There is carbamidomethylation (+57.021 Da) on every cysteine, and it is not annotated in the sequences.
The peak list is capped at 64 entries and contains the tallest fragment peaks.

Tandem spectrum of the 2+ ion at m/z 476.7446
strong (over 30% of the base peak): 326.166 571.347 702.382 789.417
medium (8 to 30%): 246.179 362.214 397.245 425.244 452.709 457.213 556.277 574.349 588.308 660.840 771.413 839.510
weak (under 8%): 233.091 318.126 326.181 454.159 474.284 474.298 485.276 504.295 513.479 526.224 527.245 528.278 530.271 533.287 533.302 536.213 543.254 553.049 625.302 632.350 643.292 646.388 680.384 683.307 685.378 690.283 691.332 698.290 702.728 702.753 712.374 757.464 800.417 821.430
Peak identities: y2 = 246.179, y4 = 474.298, y5 = 571.347, y6 = 702.382, y7 = 789.417, y7-H2O = 771.413, b2-H2O = 233.091, internal-MPID = 457.213
Rank 1: YSMPIDVK
Posterior probability: 0.99
Theoretical neutral mass: 951.4736 Da
Precursor mass error: +1.1 ppm
Intensity explained: 50%
Bonds covered: 5 of 7
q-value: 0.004
Termini: one end was not made by the enzyme

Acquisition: Organism of origin: Flavobacterium johnsoniae. Recorded for this sample: medium: CYE medium. Protease for the digest: trypsin. Spectra were acquired on timsTOF Pro.